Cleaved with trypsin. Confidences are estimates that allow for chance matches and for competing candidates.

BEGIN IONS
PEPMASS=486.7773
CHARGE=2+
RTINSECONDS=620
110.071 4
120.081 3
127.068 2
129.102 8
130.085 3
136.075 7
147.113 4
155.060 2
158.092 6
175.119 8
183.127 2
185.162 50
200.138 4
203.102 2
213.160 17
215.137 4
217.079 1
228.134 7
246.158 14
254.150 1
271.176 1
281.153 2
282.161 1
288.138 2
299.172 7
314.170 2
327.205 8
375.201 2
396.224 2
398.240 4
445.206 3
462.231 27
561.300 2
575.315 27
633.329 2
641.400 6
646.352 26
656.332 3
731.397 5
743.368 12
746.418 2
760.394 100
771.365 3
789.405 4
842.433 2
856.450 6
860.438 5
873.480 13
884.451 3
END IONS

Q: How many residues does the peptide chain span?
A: Number of residues: 9.

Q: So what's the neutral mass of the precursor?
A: 971.540 Da, the result of (m/z minus 1.00728) times 2.

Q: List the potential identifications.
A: VLNAISEAR
Match probability: 99%

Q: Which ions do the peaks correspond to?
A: 175.12 is y(1) | 246.16 is y(2) | 375.20 is y(3) | 462.23 is y(4) | 575.32 is y(5) | 646.35 is y(6) | 760.39 is y(7) | 873.48 is y(8) | 213.16 is b(2) | 327.21 is b(3) | 398.24 is b(4) | 158.09 is y(1)-NH3 | 445.21 is y(4)-NH3 | 743.37 is y(7)-NH3 | 856.45 is y(8)-NH3 | 185.16 is a(2) | 200.14 is internal LN-CO | 228.13 is internal LN | 299.17 is internal LNA

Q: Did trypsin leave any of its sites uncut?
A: Missed sites: 0.